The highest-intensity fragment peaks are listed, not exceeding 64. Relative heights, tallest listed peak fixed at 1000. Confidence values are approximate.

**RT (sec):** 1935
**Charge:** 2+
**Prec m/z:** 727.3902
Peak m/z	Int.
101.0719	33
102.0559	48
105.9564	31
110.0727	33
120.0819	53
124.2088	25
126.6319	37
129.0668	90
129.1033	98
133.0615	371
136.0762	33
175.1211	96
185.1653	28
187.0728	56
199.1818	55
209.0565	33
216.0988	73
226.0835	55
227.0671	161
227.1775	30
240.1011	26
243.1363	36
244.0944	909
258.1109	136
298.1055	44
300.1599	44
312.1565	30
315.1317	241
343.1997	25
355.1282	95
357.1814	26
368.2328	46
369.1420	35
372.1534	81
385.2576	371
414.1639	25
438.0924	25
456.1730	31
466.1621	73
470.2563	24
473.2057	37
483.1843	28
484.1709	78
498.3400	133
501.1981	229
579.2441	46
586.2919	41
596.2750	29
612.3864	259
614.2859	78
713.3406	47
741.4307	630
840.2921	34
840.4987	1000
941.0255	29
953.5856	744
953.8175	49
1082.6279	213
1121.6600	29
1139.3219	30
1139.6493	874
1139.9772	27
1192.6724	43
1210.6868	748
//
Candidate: DQAGEIVENLPIR
Confidence in the match: 99%
Calculated monoisotopic mass: 1452.7573 Da; Bond coverage: 10 of 12; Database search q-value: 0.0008; Protein match: tRNA-2-methylthio-N(6)-dimethylallyladenosine synthase (miaB, A0A1M6BN26); Protein positions: 135-147; Neutral mass: 1452.766 Da; Specificity: one end was not made by the enzyme
Assignments: imm(Q) at 101.07 | imm(E) at 102.06 | internal AG at 129.07 | y1 at 175.12 | internal GE at 187.07 | a2 at 216.10 | b2-H2O at 226.08 | b2-NH3 at 227.07 | internal AGE-H2O at 240.10 | internal EI at 243.14 | b2 at 244.09 | internal AGE at 258.11 | b3-NH3 at 298.11 | internal GEI at 300.16 | b3 at 315.13 | b4-NH3 at 355.13 | internal ENL at 357.18 | y3-NH3 at 368.23 | b4 at 372.15 | y3 at 385.26 | a5 at 473.21 | b5-H2O at 483.18 | b5-NH3 at 484.17 | y4 at 498.34 | b5 at 501.20 | b6-H2O at 596.28 | y5 at 612.39 | b6 at 614.29 | y6 at 741.43 | y7 at 840.50 | y8 at 953.59 | y9 at 1082.63 | y10 at 1139.65 | y11-H2O at 1192.67 | y11 at 1210.69

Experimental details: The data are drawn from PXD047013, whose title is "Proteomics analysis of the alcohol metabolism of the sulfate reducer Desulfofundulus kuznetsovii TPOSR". Sample: Desulfofundulus sp. TPOSR. Experimental condition: strain: TPOSR (DSM 110707); genome: GCF_011393055.1; material: cells; treatment: methanol (20 mM) as electron donor; time: mid-exponential phase. Protein digestion was performed with trypsin. Spectra were acquired by HCD fragmentation; the instrument was Orbitrap Exploris 480.